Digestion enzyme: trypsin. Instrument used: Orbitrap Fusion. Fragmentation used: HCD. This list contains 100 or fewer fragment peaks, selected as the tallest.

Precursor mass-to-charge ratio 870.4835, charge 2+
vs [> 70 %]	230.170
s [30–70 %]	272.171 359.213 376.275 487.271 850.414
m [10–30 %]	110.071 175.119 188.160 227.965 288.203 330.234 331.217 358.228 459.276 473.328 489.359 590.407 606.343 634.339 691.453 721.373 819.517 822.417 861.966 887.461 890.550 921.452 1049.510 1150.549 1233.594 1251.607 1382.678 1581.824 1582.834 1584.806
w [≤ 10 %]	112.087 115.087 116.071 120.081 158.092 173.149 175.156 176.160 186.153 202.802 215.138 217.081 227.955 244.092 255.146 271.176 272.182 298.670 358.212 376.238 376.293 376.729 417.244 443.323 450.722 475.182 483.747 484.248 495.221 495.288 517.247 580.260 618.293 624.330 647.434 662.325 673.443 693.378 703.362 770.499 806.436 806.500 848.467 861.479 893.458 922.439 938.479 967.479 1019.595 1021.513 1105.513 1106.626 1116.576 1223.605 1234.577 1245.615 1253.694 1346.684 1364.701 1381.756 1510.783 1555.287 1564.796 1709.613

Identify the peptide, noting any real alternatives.
(tmt)-EQFSEAQTTIK(tmt)
Confidence in the match: 0.99

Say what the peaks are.
whole tag = 230.17, y1 = 376.28, b2 = 487.27, b5 = 850.41, b1 = 359.21, b6 = 921.45, b7 = 1049.51, a1 = 331.22, b3 = 634.34, y3 = 590.41, y4 = 691.45, y6 = 890.55, y2 = 489.36, a5 = 822.42, a3 = 606.34, b8 = 1150.55, b4 = 721.37, a2 = 459.28, b9 = 1251.61, y5 = 819.52, precursor-NH3++ = 861.97, b9-H2O = 1233.59, y8 = 1106.63, y9 = 1253.69, b10 = 1364.70, y10 = 1381.76, Imm-F = 120.08, a4 = 693.38, a7 = 1021.51, b10-H2O = 1346.68, a6 = 893.46, a9 = 1223.61, TI internal = 215.14, y4-H2O = 673.44, b4-H2O = 703.36, precursor-H2O++ = 861.48, y7 = 1019.60, SE internal = 217.08, b9-NH3 = 1234.58

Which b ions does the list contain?
b1, b2, b3, b4, b5, b6, b7, b8, b9 and b10.

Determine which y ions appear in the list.
y1, y2, y3, y4, y5, y6, y7, y8, y9 and y10.

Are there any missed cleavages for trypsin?
No, none.

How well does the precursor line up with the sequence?
That is an error of +1.0 ppm, since the calculated m/z is 870.4826.